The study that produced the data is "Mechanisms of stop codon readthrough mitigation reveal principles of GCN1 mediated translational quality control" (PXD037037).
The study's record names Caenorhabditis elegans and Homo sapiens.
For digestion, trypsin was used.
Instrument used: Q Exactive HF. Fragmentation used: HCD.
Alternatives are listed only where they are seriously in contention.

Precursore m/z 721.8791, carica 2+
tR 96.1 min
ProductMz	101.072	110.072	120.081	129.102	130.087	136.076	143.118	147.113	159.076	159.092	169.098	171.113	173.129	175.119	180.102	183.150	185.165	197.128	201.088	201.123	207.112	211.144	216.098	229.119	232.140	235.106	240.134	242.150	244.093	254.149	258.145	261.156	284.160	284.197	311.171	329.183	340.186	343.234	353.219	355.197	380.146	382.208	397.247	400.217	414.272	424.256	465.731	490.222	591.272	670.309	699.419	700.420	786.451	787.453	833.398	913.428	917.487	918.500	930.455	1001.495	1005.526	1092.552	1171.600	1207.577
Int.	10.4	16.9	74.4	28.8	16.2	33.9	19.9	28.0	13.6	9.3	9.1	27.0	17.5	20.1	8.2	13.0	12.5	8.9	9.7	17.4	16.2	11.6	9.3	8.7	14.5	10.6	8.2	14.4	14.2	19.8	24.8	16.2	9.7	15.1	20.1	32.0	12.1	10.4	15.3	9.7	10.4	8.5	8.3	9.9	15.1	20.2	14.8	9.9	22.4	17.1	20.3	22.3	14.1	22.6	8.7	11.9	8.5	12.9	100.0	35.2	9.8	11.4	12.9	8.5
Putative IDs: {"ASLGLAPLETNDNK": "99%"}
PTMs: none | Theoretical neutral mass: 1441.7413 Da | Error: +1.6 ppm | Intensity explained: 45% | Cleavages seen: 10 of 13 | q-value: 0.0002 | From protein: SNU (Yeast Small NUclear ribonucleoprotein associated) homolog (snu-66, O01524) | Residues: 63-76 | Taxon: Caenorhabditis elegans | Precursor neutral mass: 1441.744 Da
Fragment annotation:
ion	m/z
y1-H2O	129.102
y1-NH3	130.087
y1	147.113
b2	159.076
SLG-H2O internal	240.134
GLA internal	242.150
b3-H2O	254.149
SLG internal	258.145
y2	261.156
LGL internal	284.197
b4-H2O	311.171
b4	329.183
PLE internal	340.186
b5-H2O	424.256
y8^2+	465.731
y4	490.222
y5	591.272
PLETND internal	670.309
y7	833.398
y8-NH3	913.428
y8	930.455
y9	1001.495
y11	1171.600